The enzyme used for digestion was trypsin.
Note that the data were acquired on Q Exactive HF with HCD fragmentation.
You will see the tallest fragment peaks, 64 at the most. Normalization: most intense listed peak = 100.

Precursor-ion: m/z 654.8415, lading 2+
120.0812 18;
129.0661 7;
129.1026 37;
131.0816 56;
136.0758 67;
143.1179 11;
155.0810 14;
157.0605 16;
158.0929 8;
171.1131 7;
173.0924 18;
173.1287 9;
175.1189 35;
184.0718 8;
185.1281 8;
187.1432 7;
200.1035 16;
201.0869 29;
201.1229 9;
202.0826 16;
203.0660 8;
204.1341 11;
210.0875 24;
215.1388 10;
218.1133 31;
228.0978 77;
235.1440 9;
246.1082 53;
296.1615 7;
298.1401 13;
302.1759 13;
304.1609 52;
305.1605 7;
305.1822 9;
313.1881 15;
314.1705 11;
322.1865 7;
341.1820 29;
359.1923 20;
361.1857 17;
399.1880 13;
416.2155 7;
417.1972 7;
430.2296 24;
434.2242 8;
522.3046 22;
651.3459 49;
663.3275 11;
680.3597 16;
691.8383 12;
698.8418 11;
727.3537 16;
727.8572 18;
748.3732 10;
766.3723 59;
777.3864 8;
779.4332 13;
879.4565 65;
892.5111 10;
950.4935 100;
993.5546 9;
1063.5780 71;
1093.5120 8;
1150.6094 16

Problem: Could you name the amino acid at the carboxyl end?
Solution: Arginine, symbol R.

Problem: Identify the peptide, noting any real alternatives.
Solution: (cam)-TSLALDESLFR
Confidence: high, 85%

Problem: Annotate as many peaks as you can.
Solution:
ion	m/z
y(1)	175.1189
y(2)	322.1865
y(4)	522.3046
y(5)	651.3459
y(6)	766.3723
y(7)	879.4565
y(8)	950.4935
y(9)	1063.5780
y(10)	1150.6094
b(2)	246.1082
b(3)	359.1923
b(4)	430.2296
y(1)-NH3	158.0929
y(2)-NH3	305.1605
b(2)-H2O	228.0978
b(3)-H2O	341.1820
a(1)	131.0816
a(2)	218.1133
int. SL-CO	173.1287
int. LA	185.1281
int. SL	201.1229
imm. F	120.0812